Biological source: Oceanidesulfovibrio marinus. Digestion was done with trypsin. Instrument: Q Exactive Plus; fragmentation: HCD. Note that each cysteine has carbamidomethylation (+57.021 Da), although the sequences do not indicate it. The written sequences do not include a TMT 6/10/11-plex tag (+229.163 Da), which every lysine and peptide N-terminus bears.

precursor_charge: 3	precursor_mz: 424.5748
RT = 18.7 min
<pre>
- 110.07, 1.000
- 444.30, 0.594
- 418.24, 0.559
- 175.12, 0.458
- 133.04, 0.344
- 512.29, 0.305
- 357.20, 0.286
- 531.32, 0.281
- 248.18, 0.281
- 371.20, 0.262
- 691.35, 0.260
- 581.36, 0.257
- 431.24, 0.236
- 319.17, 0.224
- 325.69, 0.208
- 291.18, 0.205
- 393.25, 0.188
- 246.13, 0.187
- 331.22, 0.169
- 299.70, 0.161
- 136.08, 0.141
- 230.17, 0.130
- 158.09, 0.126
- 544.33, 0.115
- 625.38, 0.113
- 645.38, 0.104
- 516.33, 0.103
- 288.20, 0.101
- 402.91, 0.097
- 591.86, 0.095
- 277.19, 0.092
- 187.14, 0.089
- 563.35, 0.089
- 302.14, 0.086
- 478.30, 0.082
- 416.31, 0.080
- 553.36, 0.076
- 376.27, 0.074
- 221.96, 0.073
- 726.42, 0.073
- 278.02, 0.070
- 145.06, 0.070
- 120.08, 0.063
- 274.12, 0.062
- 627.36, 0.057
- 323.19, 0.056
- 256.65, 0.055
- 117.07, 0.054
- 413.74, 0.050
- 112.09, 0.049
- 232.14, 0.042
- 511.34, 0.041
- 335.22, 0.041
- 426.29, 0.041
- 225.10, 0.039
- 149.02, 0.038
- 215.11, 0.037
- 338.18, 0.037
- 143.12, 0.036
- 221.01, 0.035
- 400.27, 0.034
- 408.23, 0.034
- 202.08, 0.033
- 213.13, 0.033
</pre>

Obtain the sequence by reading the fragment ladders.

Precursor at m/z 424.5748 and 3+, hence neutral mass 1270.703 Da.

From a start of water plus a proton (19.018), the y ions read from the C-terminal end:
y1 175.12: +156.10 = R
y2 232.14: +57.02 = G
y3 319.17: +87.03 = S
y4 418.24: +99.07 = V
y5 531.32: +113.08 = L/I
y6 691.35: +160.03 = C(+57.02)
Between the last y ion and the whole peptide (MH+): 580.36 = an open gap

From a start of one proton (1.007), the b ions read from the N-terminal end:
b1 331.22: +330.21 = T with the terminal +229.16
b2 444.30: +113.08 = L/I
b3 581.36: +137.06 = H

The peptide comes out as TLHCIVSGR, calculated mass 1270.702 Da. The ladders do not distinguish L from I.

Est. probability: 99%
Explained peaks: 175.12 is y1; 232.14 is y2; 319.17 is y3; 418.24 is y4; 531.32 is y5; 691.35 is y6; 331.22 is b1; 444.30 is b2; 581.36 is b3; 291.18 is b3++; 371.20 is b4++; 158.09 is y1-NH3; 215.11 is y2-NH3; 302.14 is y3-NH3; 426.29 is b2-H2O; 563.35 is b3-H2O; 416.31 is a2; 553.36 is a3; 117.07 is int(SG-CO); 145.06 is int(SG); 246.13 is int(CI-CO); 274.12 is int(CI); 110.07 is immonium H; 112.09 is immonium R-NH3; 133.04 is immonium C(cam); 230.17 is tag ion
Probably co-isolated: SGGITISHLR (3+), giving 288.20 is y2; 431.24 is b3; 512.29 is y4; 544.33 is b4; 625.38 is y5; 645.38 is b5; 726.42 is y6